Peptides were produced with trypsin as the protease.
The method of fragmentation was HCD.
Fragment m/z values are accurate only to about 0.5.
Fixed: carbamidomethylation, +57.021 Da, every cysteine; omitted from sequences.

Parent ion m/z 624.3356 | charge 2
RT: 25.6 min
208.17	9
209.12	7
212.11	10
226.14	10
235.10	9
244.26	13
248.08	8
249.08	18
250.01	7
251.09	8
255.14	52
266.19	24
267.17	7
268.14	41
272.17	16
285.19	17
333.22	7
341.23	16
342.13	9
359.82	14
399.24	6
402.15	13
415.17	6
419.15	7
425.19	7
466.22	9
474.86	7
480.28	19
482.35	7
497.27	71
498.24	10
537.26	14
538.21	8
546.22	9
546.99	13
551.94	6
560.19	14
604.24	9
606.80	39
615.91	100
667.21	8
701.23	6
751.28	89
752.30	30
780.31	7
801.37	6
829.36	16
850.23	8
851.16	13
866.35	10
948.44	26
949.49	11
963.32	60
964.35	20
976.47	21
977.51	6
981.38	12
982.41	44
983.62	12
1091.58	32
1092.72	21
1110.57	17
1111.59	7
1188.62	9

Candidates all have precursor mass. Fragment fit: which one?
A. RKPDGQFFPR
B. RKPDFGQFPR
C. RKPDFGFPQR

Option B: RKPDFGQFPR. Match counts for b and y ions: 15 for A, 17 for B and 13 for C.

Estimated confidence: 99%
Annotated peaks: 255.14 [y2-NH3] | 268.14 [b2-NH3] | 272.17 [y2] | 285.19 [b2] | 402.15 [y3-NH3] | 415.17 [b7++] | 419.15 [y3] | 480.28 [b4-NH3] | 482.35 [y8++] | 497.27 [b4] | 498.24 [b4 13C] | 537.26 [b9++ or y9-H2O++] | 546.22 [y9++] | 604.24 [y5] | 701.23 [b6] | 751.28 [y6] | 752.30 [y6 13C] | 801.37 [a7] | 829.36 [b7] | 866.35 [y7] | 948.44 [a8] | 963.32 [y8] | 964.35 [y8 13C] | 976.47 [b8] | 977.51 [b8 13C] | 1091.58 [y9] | 1092.72 [y9 13C]